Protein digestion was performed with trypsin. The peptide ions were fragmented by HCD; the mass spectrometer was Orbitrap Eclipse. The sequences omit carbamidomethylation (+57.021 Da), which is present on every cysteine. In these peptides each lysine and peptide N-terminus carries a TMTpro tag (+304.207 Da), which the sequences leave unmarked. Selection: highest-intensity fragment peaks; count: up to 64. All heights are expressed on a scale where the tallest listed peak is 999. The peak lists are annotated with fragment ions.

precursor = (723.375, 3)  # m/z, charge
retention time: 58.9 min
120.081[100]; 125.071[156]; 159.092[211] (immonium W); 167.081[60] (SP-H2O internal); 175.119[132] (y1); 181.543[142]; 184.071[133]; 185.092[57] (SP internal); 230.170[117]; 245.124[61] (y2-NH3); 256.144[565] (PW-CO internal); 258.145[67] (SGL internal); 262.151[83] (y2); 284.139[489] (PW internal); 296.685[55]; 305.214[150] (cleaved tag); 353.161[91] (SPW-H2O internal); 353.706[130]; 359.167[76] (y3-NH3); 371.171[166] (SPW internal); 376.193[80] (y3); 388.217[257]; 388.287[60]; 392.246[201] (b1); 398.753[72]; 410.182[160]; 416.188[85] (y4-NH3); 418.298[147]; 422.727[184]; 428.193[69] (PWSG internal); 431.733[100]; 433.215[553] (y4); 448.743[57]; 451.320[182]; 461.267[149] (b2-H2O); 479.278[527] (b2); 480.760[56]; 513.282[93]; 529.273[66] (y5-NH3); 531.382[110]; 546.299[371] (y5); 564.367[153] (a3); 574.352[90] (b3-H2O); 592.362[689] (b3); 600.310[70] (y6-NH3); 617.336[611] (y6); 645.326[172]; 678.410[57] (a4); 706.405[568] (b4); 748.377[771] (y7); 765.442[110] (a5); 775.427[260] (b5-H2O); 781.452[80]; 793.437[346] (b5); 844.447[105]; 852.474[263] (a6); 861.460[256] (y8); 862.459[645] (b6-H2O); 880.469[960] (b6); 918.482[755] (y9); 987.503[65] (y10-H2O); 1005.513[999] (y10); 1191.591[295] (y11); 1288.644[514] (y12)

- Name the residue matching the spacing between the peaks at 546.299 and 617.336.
  The residue matching the gap of 71.037 is alanine (A), residue mass 71.037.

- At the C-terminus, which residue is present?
  R, that is, arginine.

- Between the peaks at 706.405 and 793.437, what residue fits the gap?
  The difference is 87.032, which corresponds to serine (S), residue mass 87.032.

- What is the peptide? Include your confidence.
  SSLNSSPWSGLMALGNSR (secure)

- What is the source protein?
  Dolichyl-diphosphooligosaccharide--protein glycosyltransferase subunit STT3B (Stt3b, Q3TDQ1), residues 13 to 30.

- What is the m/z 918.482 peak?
  The peak at m/z 918.482 is y9: the last 9 residues (GLMALGNSR), charge 1+.